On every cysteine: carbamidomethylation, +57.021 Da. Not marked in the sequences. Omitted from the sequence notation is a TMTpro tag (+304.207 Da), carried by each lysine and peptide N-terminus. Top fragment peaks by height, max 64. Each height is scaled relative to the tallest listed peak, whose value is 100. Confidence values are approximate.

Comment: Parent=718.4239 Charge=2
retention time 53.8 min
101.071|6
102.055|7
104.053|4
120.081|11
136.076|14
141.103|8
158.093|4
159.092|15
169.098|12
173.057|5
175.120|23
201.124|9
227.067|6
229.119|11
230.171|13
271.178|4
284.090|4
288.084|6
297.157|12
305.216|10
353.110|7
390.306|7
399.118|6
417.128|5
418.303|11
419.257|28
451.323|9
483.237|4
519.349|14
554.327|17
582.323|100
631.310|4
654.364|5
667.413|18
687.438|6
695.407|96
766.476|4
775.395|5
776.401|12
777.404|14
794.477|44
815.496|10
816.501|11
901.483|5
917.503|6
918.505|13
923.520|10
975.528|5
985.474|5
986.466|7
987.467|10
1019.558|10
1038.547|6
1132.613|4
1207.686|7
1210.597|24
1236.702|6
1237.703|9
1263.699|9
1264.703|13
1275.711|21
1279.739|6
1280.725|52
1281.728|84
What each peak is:
175.12  y1
159.09  imm(W)
519.35  b2
418.30  b1
120.08  imm(F)
305.22  intact tag
815.50  b5
390.31  a1
101.07  imm(Q)
917.50  y7
687.44  b4
271.18  y2-NH3
158.09  y1-NH3
Possible peptides:
#1 LTPAQWFLR (prob. 0.90)
Modified residues: only the fixed ones; Elemental formula: C63[13C]7H107N15[15N]2O15; Mass error: +1.7 ppm; Explained intensity: 14%; Measured neutral mass: 1434.833 Da; Residues whose order the peaks leave open: P3-A4, W6-L8

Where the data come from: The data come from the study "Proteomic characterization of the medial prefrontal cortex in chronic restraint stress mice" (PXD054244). Material from Mus musculus was analysed. Sample details: material: medial prefrontal cortex. Protease for the digest: trypsin. Recorded on Orbitrap Fusion Lumos.